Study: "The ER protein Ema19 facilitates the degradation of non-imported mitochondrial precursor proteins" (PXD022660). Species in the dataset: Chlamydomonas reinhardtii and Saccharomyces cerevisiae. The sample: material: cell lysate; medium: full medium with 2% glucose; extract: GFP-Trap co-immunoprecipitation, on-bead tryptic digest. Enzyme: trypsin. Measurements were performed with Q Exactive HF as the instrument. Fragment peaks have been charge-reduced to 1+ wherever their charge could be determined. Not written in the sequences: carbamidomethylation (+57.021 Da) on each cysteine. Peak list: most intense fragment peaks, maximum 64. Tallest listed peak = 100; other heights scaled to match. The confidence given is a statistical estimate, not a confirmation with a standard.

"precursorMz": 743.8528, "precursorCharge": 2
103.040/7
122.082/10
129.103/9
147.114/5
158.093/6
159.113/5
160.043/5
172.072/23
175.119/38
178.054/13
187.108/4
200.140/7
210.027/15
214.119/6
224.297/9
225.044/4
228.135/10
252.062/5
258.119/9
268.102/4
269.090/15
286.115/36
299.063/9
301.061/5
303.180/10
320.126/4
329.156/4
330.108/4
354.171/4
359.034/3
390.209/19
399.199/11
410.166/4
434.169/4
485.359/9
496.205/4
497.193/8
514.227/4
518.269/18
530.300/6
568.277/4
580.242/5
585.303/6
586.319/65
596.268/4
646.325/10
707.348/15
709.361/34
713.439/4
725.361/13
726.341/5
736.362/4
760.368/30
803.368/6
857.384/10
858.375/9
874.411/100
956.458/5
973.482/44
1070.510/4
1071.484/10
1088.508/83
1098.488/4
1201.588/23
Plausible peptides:
1. NGNLDVNNQQSQR (high)
Chemical formula: C57H95N23O24; Calculated monoisotopic mass: 1485.6920 Da; Explained intensity: 61%; Backbone bonds with an ion: 11 of 12; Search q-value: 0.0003; Observed mass: 1485.691 Da; Order taken from the database: N1-G2
Peak identities:
m/z 158.093: y1-NH3
m/z 172.072: b2
m/z 175.119: y1
m/z 200.140: int NL-CO
m/z 214.119: int VN
m/z 228.135: int NL
m/z 258.119: a3
m/z 268.102: b3-H2O
m/z 269.090: b3-NH3
m/z 286.115: b3
m/z 303.180: y2
m/z 390.209: y3
m/z 399.199: b4
m/z 514.227: b5
m/z 518.269: y4
m/z 596.268: b6-NH3
m/z 646.325: y5
m/z 760.368: y6
m/z 857.384: y7-NH3
m/z 874.411: y7
m/z 956.458: y8-NH3
m/z 973.482: y8
m/z 1071.484: y9-NH3
m/z 1088.508: y9
m/z 1201.588: y10